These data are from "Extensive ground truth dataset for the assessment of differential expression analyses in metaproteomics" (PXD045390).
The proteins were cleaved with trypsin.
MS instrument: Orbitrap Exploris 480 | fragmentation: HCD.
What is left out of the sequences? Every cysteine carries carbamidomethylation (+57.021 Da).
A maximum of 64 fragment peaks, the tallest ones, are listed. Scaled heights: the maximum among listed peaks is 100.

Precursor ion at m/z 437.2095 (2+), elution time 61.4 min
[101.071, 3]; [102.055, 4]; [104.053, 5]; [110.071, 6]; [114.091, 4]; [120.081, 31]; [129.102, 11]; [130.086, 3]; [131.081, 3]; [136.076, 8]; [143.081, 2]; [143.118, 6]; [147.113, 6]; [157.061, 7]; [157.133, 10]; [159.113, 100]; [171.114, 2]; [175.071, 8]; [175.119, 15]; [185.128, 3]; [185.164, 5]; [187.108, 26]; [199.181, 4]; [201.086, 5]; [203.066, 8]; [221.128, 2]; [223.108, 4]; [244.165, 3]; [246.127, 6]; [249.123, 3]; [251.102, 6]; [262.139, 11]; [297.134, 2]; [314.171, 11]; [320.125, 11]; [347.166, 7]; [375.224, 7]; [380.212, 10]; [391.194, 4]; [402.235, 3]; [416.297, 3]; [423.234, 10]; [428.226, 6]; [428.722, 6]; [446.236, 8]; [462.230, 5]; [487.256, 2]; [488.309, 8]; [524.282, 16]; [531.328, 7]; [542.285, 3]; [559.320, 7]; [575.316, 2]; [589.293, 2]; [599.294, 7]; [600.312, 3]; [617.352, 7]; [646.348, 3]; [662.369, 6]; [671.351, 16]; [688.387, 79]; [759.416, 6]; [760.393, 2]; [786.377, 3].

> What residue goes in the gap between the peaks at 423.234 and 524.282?
The gap equals 101.048 and corresponds to threonine (T), which has a residue mass of 101.048.

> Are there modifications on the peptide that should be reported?
Nope.

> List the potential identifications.
SDFTFTR
How sure: confident

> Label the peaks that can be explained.
120.081 [Imm-F] | 175.071 [a2] | 175.119 [y1] | 203.066 [b2] | 423.234 [y3] | 524.282 [y4] | 671.351 [y5] | 786.377 [y6]